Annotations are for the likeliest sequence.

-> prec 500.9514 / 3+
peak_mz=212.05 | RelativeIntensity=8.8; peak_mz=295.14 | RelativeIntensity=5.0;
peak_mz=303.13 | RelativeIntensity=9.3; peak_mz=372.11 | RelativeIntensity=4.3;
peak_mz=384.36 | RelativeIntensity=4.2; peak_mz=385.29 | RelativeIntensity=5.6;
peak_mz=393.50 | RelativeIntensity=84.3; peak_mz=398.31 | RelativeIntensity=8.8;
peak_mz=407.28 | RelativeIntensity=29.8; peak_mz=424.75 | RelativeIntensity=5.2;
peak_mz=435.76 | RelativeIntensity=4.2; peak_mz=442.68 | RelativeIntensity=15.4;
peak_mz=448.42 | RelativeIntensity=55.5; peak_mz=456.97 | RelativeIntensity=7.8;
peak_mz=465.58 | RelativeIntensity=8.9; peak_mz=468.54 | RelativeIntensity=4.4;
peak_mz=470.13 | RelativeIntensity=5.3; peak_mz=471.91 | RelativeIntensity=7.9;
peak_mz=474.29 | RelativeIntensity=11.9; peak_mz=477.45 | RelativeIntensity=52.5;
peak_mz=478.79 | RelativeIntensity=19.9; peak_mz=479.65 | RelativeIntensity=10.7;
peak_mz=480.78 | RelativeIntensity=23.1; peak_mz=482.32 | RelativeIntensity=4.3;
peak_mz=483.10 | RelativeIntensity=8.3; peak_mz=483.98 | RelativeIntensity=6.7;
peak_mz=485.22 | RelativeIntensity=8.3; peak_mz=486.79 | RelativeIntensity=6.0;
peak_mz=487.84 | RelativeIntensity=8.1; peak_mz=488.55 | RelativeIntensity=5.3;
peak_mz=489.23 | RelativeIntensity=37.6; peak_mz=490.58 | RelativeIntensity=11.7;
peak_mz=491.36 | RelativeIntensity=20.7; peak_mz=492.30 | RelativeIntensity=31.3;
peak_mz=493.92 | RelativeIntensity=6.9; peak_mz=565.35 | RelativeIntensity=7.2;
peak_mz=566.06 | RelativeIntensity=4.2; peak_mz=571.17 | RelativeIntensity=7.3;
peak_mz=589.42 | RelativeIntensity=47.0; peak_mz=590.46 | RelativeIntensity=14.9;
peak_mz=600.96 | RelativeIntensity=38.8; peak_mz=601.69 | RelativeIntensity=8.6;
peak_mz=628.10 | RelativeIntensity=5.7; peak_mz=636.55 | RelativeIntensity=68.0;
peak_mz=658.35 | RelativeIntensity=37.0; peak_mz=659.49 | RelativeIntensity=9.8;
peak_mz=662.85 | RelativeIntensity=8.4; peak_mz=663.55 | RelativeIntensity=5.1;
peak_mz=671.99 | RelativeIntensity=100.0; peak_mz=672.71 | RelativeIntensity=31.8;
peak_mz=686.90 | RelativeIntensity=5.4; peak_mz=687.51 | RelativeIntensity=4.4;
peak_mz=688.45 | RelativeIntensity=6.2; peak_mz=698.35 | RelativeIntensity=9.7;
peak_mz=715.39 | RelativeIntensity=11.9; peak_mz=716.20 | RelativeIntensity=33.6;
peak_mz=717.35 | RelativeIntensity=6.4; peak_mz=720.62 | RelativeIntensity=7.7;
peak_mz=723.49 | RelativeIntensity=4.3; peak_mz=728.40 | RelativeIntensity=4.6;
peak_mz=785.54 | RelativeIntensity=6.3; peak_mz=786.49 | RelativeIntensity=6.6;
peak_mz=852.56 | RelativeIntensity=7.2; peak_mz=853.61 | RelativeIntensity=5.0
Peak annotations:
mz,ion
589.42,y5
688.45,y6
785.54,y7
393.50,y7 2+
565.35,y10 2+
600.96,y11 2+
636.55,y12 2+
671.99,y13 2+
715.39,y14 2+
477.45,y14 3+
372.11,b5
407.28,b9 2+
456.97,b10 2+
485.22,y4-NH3
662.85,y13-H2O 2+
212.05,b3-H2O
482.32,b6-H2O
698.35,b8-H2O
398.31,b9-H2O 2+
491.36,b11-H2O 2+
590.46,y5 M+1
Proposed peptide: ASAAAKSEPVSVQKK
Assignment confidence: confident, 99%
Not ruled out: none in contention
Monoisotopic mass: 1499.8308 Da | Precursor mass error: +1.1 ppm | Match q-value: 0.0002 | From protein: PDZ and LIM domain 5 (Pdlim5, Q9CRA2) | Position in protein: 84-98 | Protein's organism: Mus musculus | Precursor neutral mass: 1499.832 Da | Residues whose order the peaks leave open: K6-E8, S11-K15

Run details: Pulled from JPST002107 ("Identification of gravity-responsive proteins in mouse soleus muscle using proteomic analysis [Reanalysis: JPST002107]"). Sample organism: Mus musculus. Digestion was done with trypsin. Which instrument and fragmentation? LTQ Orbitrap Elite and CID. Fragment tolerance: 0.5 m/z.